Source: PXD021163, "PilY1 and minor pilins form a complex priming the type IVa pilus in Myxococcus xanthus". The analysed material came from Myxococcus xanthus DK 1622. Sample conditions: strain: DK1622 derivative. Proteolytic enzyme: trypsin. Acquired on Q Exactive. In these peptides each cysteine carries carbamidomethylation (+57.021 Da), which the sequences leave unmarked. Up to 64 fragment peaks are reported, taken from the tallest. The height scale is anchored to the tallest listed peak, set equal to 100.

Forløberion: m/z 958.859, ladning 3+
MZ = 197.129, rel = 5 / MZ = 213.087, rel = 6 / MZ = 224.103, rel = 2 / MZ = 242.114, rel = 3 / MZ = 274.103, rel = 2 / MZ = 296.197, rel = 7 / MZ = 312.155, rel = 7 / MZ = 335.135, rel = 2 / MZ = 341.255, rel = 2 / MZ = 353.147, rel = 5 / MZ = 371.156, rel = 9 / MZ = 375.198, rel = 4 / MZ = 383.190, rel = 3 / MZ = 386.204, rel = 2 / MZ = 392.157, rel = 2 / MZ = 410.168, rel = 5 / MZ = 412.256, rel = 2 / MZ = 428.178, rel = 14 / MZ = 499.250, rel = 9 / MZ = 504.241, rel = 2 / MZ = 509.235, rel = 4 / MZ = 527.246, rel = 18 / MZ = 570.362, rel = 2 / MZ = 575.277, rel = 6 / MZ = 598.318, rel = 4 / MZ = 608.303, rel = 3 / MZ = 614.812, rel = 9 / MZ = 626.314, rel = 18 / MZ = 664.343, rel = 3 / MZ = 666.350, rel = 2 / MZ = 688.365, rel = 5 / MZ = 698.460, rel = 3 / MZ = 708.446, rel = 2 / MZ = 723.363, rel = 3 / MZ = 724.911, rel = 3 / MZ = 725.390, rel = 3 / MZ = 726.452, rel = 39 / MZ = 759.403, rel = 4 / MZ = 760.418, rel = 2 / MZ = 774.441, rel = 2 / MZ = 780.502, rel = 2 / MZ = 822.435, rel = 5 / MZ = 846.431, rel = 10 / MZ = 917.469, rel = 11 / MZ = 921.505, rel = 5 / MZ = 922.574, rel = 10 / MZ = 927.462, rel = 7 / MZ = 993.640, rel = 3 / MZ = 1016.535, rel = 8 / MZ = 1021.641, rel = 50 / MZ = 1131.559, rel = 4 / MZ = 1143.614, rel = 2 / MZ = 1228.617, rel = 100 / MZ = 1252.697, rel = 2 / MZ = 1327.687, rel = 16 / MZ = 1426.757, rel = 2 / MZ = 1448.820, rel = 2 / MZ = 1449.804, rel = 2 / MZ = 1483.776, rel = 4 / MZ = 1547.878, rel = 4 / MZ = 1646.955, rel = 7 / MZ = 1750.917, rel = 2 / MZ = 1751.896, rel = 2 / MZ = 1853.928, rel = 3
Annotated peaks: internal-VP = 197.129, internal-PD = 213.087, internal-PGS-H2O = 224.103, internal-PGS = 242.114, internal-GSE = 274.103, internal-VPV = 296.197, internal-VPD = 312.155, b3 = 341.255, internal-PGSE = 371.156, y3 = 375.198, internal-PDVA = 383.190, b9^2 = 412.256, internal-PGSEG = 428.178, y4 = 504.241, internal-PGSEGV = 527.246, b6 = 570.362, y5 = 575.277, y12^2 = 614.812, y13^2 = 664.343, y6 = 688.365, a8 = 698.460, b8-H2O = 708.446, b16^2 = 724.911, b8 = 726.452, y7 = 759.403, b17^2 = 774.441, y8 = 846.431, y9 = 917.469, b20-NH3^2 = 921.505, b10 = 922.574, y19^2 = 927.462, a11 = 993.640, y10 = 1016.535, b11 = 1021.641, y11 = 1131.559, y12 = 1228.617, y13 = 1327.687, y14 = 1426.757, b16 = 1448.820, y15 = 1483.776, b17 = 1547.878, b18 = 1646.955, y19 = 1853.928
Candidate: KLVSAAGVPVVPGSEGVVPDVASALAEAER
Assignment confidence: 0.99
Alternatives: none
Mods: none
Elemental formula: C126H212N34O42
Monoisotopic mass: 2873.5498 Da
Matched intensity: 84%
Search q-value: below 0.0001
Stretches of unproven order: K1-V3, S4-A6, G7-V8, P12-E15, A28-R30